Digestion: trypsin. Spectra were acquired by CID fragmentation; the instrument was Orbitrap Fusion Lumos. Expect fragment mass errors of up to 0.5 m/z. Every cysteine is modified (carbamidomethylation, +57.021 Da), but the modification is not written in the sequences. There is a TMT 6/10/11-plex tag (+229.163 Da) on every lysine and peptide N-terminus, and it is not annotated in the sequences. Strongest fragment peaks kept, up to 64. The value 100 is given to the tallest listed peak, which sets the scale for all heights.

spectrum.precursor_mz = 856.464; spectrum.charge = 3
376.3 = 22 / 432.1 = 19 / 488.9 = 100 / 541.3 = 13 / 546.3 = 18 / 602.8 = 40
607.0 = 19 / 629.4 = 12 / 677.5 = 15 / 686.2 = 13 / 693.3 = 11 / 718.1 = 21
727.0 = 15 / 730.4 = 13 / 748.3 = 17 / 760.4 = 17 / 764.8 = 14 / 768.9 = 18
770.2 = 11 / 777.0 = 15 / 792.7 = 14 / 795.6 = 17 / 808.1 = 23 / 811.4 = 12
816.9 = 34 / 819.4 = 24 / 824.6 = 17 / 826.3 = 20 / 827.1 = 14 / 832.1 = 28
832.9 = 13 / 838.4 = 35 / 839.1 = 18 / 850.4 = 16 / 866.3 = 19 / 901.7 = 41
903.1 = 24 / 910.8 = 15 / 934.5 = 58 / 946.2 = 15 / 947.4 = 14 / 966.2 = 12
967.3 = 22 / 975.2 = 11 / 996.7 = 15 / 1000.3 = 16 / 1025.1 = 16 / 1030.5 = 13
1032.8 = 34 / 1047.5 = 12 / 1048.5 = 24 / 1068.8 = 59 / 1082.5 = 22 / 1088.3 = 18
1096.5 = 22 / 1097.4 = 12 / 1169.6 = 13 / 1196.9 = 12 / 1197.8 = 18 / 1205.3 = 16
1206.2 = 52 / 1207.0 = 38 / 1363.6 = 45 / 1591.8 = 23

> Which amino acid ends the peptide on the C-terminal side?
K (lysine).

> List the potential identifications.
SDSGTAAQTSLDIDKNEK
Match probability: 99%
Competing matches: none found

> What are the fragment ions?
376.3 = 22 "y1+" / 432.1 = 19 "b2+" / 488.9 = 100 "y4++" / 541.3 = 13 "y10+++" / 546.3 = 18 "y5++" / 602.8 = 40 "y6++"
607.0 = 19 "none" / 629.4 = 12 "none" / 677.5 = 15 "none" / 686.2 = 13 "none" / 693.3 = 11 "none" / 718.1 = 21 "none"
727.0 = 15 "none" / 730.4 = 13 "none" / 748.3 = 17 "b6+" / 760.4 = 17 "y9++" / 764.8 = 14 "none" / 768.9 = 18 "none"
770.2 = 11 "none" / 777.0 = 15 "none" / 792.7 = 14 "none" / 795.6 = 17 "none" / 808.1 = 23 "none" / 811.4 = 12 "y10++"
816.9 = 34 "none" / 819.4 = 24 "b7+" / 824.6 = 17 "none" / 826.3 = 20 "none" / 827.1 = 14 "none" / 832.1 = 28 "none"
832.9 = 13 "none" / 838.4 = 35 "none" / 839.1 = 18 "none" / 850.4 = 16 "none" / 866.3 = 19 "none" / 901.7 = 41 "y12-H2O++"
903.1 = 24 "none" / 910.8 = 15 "y12++" / 934.5 = 58 "none" / 946.2 = 15 "y13++" / 947.4 = 14 "none" / 966.2 = 12 "b15-H2O++"
967.3 = 22 "none" / 975.2 = 11 "b15++" / 996.7 = 15 "y14++" / 1000.3 = 16 "none" / 1025.1 = 16 "y15++" / 1030.5 = 13 "b9-H2O+"
1032.8 = 34 "none" / 1047.5 = 12 "none" / 1048.5 = 24 "b9+" / 1068.8 = 59 "y16++" / 1082.5 = 22 "none" / 1088.3 = 18 "none"
1096.5 = 22 "b17++" / 1097.4 = 12 "none" / 1169.6 = 13 "none" / 1196.9 = 12 "none" / 1197.8 = 18 "none" / 1205.3 = 16 "none"
1206.2 = 52 "none" / 1207.0 = 38 "none" / 1363.6 = 45 "b12+" / 1591.8 = 23 "b14+"

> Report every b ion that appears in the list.
b2, b6, b7, b9, b12, b14, b15 and b17.

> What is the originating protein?
BRCA1-A complex subunit RAP80 (UIMC1, Q96RL1), residues 545 to 562.

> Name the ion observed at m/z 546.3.
At m/z 546.3: y5++, corresponding to the last 5 residues (DKNEK), charge 2+.